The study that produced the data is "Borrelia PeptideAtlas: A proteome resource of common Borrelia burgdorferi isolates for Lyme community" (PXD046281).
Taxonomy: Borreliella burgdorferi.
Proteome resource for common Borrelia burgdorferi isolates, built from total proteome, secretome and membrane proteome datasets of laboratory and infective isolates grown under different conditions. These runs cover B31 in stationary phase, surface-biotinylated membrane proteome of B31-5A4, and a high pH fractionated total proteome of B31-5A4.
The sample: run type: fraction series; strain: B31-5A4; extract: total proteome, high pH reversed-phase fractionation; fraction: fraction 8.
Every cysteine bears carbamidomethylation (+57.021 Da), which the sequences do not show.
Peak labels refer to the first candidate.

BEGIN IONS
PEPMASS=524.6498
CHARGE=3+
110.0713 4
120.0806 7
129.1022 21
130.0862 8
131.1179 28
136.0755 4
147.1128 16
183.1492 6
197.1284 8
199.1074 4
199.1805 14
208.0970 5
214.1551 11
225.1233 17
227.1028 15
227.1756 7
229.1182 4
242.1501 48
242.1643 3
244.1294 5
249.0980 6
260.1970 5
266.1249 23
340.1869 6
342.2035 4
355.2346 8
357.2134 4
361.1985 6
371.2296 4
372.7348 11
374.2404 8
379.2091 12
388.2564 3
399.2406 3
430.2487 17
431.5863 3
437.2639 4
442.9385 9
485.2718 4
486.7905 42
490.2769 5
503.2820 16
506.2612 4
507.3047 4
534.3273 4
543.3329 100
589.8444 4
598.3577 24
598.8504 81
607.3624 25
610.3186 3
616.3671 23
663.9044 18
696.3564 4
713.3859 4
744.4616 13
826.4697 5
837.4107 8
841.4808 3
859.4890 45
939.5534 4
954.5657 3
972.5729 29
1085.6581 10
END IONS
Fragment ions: y1 147.1128, y2 260.1970, y3 374.2404, y4 503.2820, y5 616.3671, y6 744.4616, y6++ 372.7348, y8 972.5729, y8++ 486.7905, y9 1085.6581, y9++ 543.3329, y1-H2O 129.1022, y1-NH3 130.0862, y3-NH3 357.2134, y4-H2O 485.2718, y5-H2O 598.3577, y8-H2O 954.5657, y9-H2O++ 534.3273, int. LN(+0.98)I 342.2035, int. KLE 371.2296
Proposed sequence: KMLNLN(+0.98)IKLENLK - 85%; other - 15%
Mods: deamidation on N6
Formula: C70H126N18O20S
Theoretical neutral mass: 1570.9116 Da
Matched intensity: 41%
Backbone bonds with an ion: 8 of 12